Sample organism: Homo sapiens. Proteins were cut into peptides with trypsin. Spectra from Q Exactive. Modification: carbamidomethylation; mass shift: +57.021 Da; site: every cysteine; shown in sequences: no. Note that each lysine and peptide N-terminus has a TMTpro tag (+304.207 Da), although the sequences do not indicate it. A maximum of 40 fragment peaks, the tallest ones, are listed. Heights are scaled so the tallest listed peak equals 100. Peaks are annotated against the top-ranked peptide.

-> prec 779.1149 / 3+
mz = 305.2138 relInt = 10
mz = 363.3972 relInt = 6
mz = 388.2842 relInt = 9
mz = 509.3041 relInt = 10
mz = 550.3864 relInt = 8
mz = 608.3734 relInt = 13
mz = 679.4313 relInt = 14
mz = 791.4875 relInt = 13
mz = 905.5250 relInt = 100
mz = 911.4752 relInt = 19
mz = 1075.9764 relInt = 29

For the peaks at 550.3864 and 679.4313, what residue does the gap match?
Gap: 129.0449 | Match: glutamate (E) | Residue mass: 129.0426

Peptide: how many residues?
The peptide is 13 residues long.

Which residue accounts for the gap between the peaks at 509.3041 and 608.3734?
The spacing of 99.0693 matches valine (V), whose residue mass is 99.0684.

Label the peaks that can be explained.
m/z 550.3864: y2 +VK
m/z 679.4313: y3 +E
m/z 905.5250: y5 +PE
m/z 509.3041: b2 +FG
m/z 608.3734: b3 +V
m/z 911.4752: b6 +SSE
m/z 305.2138: cleaved tag

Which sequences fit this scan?
FGVSSESKPEEVK
Est. probability: 99%
Runners-up: nothing close

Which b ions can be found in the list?
b2, b3 and b6.